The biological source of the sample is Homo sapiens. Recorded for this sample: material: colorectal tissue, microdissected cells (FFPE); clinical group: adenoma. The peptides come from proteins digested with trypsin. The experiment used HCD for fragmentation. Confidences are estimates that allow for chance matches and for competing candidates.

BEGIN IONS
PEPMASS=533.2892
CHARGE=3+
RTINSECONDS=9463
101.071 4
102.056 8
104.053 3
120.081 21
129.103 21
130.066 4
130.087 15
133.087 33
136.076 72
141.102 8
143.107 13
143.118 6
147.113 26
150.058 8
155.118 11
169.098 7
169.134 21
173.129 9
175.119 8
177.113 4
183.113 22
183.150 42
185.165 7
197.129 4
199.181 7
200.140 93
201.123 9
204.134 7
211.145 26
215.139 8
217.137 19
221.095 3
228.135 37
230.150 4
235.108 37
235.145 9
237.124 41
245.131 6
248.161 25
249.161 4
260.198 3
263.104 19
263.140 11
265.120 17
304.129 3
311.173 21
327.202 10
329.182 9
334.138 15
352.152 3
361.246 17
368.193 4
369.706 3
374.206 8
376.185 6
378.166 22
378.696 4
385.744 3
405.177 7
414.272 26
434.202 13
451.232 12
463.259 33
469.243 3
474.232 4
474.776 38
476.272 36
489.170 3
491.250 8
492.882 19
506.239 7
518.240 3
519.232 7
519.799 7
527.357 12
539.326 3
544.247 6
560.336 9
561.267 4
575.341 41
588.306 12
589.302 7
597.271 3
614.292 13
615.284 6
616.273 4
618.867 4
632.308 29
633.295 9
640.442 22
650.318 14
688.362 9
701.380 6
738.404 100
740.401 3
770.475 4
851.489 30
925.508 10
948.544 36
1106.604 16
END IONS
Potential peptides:
1. NLTYSAPLYVDITK, probability 0.99
Precursor error: +3.7 ppm
Fragment assignments:
y1-18	129.10
y1-17	130.09
immonium Y	136.08
int. AP-28	141.10
y1	147.11
int. AP	169.10
int. PL-28	183.15
int. LT-18	197.13
a2	200.14
int. PL	211.15
int. LT	215.14
b2	228.14
y2-18	230.15
int. YV-28	235.15
int. TY-28	237.12
y2	248.16
int. YV	263.14
int. TY	265.12
b3-18	311.17
b3	329.18
int. TYS-18	334.14
int. TYS	352.15
y3	361.25
y6^2+	369.71
int. PLY	374.21
int. YVD	378.17
b4-18	474.23
y8^2+	474.78
y4	476.27
int. LYVD	491.25
b5-18	561.27
y5	575.34
int. PLYVD	588.31
b6-18	632.31
b6-17	633.30
b6	650.32
y6	738.40
y7	851.49
y8	948.54
y10	1106.60